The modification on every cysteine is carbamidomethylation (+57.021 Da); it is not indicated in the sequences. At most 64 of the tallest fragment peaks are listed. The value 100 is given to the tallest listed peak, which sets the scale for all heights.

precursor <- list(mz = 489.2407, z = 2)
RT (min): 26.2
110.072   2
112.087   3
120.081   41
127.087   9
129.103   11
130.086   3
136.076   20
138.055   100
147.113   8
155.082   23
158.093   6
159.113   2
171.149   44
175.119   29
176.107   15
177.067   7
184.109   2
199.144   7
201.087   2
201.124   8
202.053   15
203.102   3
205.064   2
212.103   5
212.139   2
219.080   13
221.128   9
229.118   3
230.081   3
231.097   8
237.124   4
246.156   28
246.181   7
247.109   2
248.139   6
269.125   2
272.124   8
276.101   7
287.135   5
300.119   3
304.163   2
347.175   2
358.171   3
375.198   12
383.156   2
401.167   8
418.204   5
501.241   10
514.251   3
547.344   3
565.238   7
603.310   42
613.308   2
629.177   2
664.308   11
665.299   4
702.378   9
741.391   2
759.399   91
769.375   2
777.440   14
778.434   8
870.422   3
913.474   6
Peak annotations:
* 175.119 = y1 +R
* 304.163 = y2 +E
* 375.198 = y3 +A
* 603.310 = y5 +DL
* 702.378 = y6 +V
* 759.399 = y7 +G
* 219.080 = b2 +AM[Oxidation]
* 276.101 = b3 +G
* 158.093 = y1-NH3
* 287.135 = y2-NH3
* 358.171 = y3-NH3
* 741.391 = y7-H2O
* 155.082 = b2-CH4SO
* 212.103 = b3-CH4SO
* 272.124 = int(GVD)
* 112.087 = imm(R-NH3)
Possible identities:
* AM[Oxidation]GVDLAER, 99%
Elemental formula: C39H68N12O15S; Share of listed intensity explained: 36%; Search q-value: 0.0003; Precursor neutral mass: 976.467 Da

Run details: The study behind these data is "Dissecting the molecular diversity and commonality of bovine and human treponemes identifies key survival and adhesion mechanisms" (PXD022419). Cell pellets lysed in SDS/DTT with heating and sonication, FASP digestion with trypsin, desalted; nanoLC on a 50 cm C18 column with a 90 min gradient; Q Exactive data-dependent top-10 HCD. Digestion protease: trypsin. Data were collected on Q Exactive.